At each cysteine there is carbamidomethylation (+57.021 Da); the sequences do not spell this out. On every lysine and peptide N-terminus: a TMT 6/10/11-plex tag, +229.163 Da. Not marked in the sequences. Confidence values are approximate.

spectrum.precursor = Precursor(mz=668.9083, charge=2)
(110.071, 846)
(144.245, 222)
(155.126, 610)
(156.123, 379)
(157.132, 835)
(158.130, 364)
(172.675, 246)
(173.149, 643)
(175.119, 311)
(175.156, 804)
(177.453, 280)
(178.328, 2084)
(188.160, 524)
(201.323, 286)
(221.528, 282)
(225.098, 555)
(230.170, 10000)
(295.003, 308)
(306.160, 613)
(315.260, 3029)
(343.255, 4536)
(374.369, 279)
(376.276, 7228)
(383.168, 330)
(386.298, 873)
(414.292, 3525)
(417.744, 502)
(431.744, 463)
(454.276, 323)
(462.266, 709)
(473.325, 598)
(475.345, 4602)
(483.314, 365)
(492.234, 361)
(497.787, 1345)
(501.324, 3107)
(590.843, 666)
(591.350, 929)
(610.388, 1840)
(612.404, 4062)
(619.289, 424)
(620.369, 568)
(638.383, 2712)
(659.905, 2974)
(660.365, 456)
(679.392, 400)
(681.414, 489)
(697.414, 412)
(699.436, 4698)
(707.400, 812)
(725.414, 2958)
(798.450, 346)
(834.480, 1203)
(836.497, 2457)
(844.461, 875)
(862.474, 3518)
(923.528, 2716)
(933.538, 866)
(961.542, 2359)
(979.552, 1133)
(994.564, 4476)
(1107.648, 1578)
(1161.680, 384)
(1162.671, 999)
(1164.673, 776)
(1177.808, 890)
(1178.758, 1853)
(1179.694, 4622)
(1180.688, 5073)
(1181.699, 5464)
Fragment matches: y1 at 376.276, y2 at 475.345, y3 at 612.404, y4 at 699.436, y5 at 836.497, y6 at 923.528, y6²⁺ at 462.266, y7 at 994.564, y7²⁺ at 497.787, b1 at 343.255, b2 at 414.292, b3 at 501.324, b4 at 638.383, b5 at 725.414, b6 at 862.474, b6²⁺ at 431.744, b7 at 961.542, b3-H2O at 483.314, b4-H2O at 620.369, b5-H2O at 707.400, b6-H2O at 844.461, a1 at 315.260, a2 at 386.298, a3 at 473.325, a4 at 610.388, a6 at 834.480, parent-H2O²⁺ at 659.905, SH internal at 225.098, ASHS internal at 383.168, immonium H at 110.071, whole tag at 230.170
Assignment: IASHSHVK (99%)
Formula: C54[13C]8H103N15[15N]2O15; Error: -0.6 ppm; Share of listed intensity explained: 68%; From protein: RuvB-like 1 (RUVBL1, Q9Y265); Observed mass: 1335.802 Da; Order not shown by the fragments: none

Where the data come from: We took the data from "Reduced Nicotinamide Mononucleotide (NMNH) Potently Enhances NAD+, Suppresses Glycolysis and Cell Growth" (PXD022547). Sample source (organism): Homo sapiens. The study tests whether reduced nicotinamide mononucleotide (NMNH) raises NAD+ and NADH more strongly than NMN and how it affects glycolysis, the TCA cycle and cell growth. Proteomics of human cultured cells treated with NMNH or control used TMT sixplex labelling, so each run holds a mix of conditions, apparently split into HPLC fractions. Conditions of this sample: material: cultured cells. Proteins were proteolysed with trypsin. MS/MS on Orbitrap Fusion Lumos, fragmentation by HCD.